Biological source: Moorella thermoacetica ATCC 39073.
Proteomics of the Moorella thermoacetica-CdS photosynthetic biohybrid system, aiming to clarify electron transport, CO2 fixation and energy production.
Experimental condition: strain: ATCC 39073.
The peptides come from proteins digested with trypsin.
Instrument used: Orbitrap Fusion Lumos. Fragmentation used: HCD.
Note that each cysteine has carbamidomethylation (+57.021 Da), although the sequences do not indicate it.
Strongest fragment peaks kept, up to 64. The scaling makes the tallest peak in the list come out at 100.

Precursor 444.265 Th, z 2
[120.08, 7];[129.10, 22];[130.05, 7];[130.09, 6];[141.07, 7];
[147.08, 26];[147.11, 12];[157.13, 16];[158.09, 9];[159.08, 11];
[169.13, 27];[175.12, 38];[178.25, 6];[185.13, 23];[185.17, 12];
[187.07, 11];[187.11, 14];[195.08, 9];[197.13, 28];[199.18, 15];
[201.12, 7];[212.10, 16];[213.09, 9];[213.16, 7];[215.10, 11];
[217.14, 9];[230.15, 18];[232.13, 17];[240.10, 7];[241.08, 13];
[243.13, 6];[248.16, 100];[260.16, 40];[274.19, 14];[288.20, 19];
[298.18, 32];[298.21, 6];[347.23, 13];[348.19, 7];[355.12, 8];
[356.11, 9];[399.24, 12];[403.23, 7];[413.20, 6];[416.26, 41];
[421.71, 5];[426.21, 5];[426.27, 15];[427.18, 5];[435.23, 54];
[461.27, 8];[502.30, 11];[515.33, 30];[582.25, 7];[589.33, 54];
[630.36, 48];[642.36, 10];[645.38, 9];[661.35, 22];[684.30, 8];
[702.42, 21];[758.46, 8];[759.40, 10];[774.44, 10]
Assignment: ILAEIGSGK
ID confidence: high
Other contenders: n/a
PTMs: none
Calculated monoisotopic mass: 886.5124 Da
Order taken from the database: G6-G8
Ions assigned: 147.11 = y1+, 348.19 = y4+, 461.27 = y5+, 661.35 = y7+, 774.44 = y8+, 298.21 = b3+, 129.10 = y1-H2O+, 130.09 = y1-NH3+, 187.11 = y2-NH3+, 199.18 = a2+